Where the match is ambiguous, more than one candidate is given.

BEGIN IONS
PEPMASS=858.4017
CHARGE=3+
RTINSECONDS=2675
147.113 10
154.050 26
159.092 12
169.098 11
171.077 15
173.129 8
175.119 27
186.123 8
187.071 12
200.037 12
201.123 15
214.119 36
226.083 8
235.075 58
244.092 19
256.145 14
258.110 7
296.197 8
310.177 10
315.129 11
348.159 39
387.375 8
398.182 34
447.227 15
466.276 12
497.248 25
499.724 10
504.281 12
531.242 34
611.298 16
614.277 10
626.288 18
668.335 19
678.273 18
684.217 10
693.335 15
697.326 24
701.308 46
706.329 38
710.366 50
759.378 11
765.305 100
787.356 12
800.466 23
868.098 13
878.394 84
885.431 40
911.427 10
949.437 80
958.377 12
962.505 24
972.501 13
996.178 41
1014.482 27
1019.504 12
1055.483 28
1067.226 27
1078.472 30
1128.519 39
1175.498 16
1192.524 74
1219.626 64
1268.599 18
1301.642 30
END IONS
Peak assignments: 765.305 [y7] | 878.394 [y8] | 949.437 [y9] | 1192.524 [y11] | 710.366 [b6] | 701.308 [y7-CH4SO] | 885.431 [y9-CH4SO] | 348.159 [int LSM(+15.99)] | 1128.519 [y11-CH4SO] | 214.119 [b2] | 398.182 [int NPW] | 531.242 [y5] | 1078.472 [y10] | 1014.482 [y10-CH4SO] | 497.248 [b4] | 678.273 [y6] | 1268.599 [b12] | 611.298 [b5] | 1175.498 [y11-NH3] | 693.335 [b6-NH3] | 159.092 [immonium W] | 315.129 [int NEA] | 614.277 [y6-CH4SO] | 147.113 [y1] | 186.123 [a2] | 258.110 [int GEA]
Sequence: VNPWNVEATGEALNEALSM(+15.99)SD(-18.01)AEK [low]; VNPWNVEATGEALNEALSM(+15.99)S(-18.01)DAEK [very low]; VNPWNVEATGEALNEALSM(+15.99)SDAE(-18.01)K [very low]
Positional isomers that this scan does not fully resolve.
Source protein: Probable alpha,alpha-trehalose-phosphate synthase [UDP-forming] 7 (TPS7, Q9LMI0)
Location: 488-511
Taxon: Arabidopsis thaliana

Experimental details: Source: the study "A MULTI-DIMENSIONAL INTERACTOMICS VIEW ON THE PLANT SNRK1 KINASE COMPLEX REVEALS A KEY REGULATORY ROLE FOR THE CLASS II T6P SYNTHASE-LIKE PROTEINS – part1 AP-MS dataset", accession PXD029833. Sample source (organism): Arabidopsis thaliana. The study maps the protein interaction landscape of the plant SnRK1 kinase complex in Arabidopsis. This part holds affinity purification–mass spectrometry runs of GSrhino-tagged SnRK1 subunits and interactors, expressed in cell cultures or seedlings, with some experiments using DSP cross-linking or digitonin. Enzyme used for proteolysis: trypsin.